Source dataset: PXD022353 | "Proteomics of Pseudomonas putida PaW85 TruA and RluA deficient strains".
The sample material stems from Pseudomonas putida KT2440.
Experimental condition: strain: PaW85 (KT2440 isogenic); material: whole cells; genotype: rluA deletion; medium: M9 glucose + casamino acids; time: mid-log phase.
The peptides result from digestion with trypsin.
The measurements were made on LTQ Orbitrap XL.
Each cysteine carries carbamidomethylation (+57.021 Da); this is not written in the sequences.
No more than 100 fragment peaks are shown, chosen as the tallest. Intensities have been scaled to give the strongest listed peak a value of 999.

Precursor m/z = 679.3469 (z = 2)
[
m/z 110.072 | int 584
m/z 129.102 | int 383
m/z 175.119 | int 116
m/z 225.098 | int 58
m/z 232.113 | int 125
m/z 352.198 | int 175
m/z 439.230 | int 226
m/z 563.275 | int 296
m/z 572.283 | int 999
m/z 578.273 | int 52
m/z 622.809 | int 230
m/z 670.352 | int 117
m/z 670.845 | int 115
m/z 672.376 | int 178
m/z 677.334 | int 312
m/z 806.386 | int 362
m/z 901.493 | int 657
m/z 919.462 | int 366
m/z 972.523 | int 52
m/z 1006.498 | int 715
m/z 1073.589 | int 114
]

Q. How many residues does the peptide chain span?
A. Peptide length = 12 residues.

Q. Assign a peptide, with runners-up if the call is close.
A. LTHSLEVSCVGR (confidence 99%)

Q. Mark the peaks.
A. 110.072 (H immonium), 175.119 (y1), 225.098 (int HS), 352.198 (b3), 439.230 (b4), 563.275 (y10-H2O²⁺), 572.283 (y10²⁺), 578.273 (y5), 622.809 (y11²⁺), 670.352 (p-H2O²⁺), 670.845 (p-NH3²⁺), 677.334 (y6), 806.386 (y7), 919.462 (y8), 1006.498 (y9)

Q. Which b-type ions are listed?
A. b3 and b4.